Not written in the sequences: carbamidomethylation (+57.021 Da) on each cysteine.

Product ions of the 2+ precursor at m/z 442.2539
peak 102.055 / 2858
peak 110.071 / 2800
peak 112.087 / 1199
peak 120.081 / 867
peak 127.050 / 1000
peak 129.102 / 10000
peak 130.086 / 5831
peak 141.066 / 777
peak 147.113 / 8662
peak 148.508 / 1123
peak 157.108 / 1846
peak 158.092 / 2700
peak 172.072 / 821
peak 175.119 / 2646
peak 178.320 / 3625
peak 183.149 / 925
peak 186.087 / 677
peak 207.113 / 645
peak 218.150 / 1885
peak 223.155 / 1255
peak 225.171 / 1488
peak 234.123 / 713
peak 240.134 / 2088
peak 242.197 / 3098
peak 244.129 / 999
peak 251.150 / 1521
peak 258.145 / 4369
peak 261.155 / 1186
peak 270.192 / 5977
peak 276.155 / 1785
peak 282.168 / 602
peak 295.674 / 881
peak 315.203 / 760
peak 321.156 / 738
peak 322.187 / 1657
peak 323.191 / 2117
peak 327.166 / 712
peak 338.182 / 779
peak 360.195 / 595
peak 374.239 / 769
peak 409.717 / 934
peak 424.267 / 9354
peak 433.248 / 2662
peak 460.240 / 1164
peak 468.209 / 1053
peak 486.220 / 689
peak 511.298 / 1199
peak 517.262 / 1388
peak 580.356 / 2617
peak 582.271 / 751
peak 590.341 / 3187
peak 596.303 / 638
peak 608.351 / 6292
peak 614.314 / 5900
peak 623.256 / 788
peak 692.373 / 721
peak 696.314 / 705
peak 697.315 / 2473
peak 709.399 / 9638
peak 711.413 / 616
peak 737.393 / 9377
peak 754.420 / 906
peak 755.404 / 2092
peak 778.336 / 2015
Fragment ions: [(147.113, "y1"), (276.155, "y2"), (460.240, "y4"), (517.262, "y5"), (614.314, "y6"), (270.192, "b2"), (424.267, "b4"), (608.351, "b6"), (737.393, "b7"), (129.102, "y1-H2O"), (130.086, "y1-NH3"), (258.145, "y2-H2O"), (596.303, "y6-H2O"), (590.341, "b6-H2O"), (295.674, "b6-H2O++"), (360.195, "b7-H2O++"), (242.197, "a2"), (580.356, "a6"), (709.399, "a7"), (433.248, "p-H2O++"), (468.209, "internal PGPSE"), (102.055, "E immonium"), (112.087, "R-NH3 immonium")]
Possible sequences: {"RIPGPSEK": "very high"}
Precursor error: +1.1 ppm; Bonds covered: 5 of 7; Order not fixed by the main ion series: R1-I2, P5-S6

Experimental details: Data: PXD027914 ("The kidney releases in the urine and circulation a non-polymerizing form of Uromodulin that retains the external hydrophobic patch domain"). Experimental condition: organism: Homo sapiens; method: Orbitrap Fusion Lumos, trypsin digest, EThcD. Digestion of the proteins employed trypsin. Fragmentation mode: HCD.